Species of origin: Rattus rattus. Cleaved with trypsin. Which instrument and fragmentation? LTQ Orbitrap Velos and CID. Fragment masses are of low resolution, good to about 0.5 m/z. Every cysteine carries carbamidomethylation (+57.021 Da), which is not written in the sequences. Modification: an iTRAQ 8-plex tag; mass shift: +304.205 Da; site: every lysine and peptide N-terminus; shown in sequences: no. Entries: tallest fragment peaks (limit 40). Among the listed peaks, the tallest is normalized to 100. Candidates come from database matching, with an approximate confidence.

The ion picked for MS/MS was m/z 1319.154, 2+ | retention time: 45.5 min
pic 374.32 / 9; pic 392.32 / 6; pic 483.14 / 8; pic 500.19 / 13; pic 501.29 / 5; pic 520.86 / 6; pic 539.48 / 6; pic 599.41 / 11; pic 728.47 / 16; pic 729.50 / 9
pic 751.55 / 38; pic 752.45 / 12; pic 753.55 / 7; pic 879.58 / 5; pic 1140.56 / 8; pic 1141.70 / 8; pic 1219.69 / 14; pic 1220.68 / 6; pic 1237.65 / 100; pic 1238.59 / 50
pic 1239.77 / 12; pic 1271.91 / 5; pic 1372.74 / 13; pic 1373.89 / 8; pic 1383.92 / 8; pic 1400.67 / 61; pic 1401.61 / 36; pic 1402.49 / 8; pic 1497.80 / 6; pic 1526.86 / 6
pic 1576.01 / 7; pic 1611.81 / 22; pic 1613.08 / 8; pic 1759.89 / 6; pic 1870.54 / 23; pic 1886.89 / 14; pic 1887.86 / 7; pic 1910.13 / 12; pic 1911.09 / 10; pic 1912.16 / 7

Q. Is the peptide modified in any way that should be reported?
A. No modification to report.

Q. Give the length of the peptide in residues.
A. It contains 21 residues.

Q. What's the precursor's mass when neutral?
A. Computed: 2636.293 Da. Method: (m/z − 1.00728) × 2.

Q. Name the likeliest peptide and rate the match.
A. SFPDQFSTGEPPSLDEVPEVR, very high, 99%

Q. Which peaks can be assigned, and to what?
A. b1 at 392.32; y4-NH3 at 483.14; y4 at 500.19; y4+i at 501.29; b2 at 539.48; y5 at 599.41; y6 at 728.47; y6+i at 729.50; b4 at 751.55; b4+i at 752.45; b5 at 879.58; y10 at 1140.56; y11-H2O at 1219.69; y11 at 1237.65; y11+i at 1238.59; a10 at 1372.74; b10 at 1400.67; b10+i at 1401.61; b11 at 1497.80; y15 at 1611.81; y17 at 1886.89; y17+i at 1887.86

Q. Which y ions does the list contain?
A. y4, y5, y6, y10, y11, y15 and y17.

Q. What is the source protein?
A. Carboxypeptidase D (Cpd, Q9JHW1, Rattus norvegicus), residues 219 to 239.

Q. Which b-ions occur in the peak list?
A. b1, b2, b4, b5, b10 and b11.

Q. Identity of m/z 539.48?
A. That peak, m/z 539.48, is b2: the first 2 residues (SF), charge 1+.